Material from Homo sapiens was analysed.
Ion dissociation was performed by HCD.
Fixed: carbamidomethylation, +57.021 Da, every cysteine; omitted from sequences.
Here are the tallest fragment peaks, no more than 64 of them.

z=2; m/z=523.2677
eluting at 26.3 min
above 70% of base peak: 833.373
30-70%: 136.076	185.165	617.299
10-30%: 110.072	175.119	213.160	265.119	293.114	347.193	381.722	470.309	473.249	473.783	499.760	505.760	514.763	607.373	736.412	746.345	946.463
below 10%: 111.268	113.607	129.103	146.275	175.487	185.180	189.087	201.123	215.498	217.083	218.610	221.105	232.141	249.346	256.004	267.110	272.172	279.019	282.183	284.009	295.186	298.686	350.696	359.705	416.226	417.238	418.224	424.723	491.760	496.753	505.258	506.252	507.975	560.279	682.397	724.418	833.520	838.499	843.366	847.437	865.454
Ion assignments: 175.12 [y1], 185.17 [a2], 189.09 [SE-CO internal], 201.12 [LS internal], 213.16 [b2], 217.08 [SE internal], 232.14 [y2], 282.18 [b3-H2O], 416.23 [y4], 473.25 [y5], 560.28 [y6], 617.30 [y7], 746.35 [y8], 833.37 [y9], 946.46 [y10]
Rank 1: VLSEGSGPSGR
How sure: 0.99
PTMs: none; Chemical formula: C42H72N14O17; Explained intensity: 49%; Taxon: Homo sapiens; Measured neutral mass: 1044.521 Da; Residues the ladder does not order: P8-S9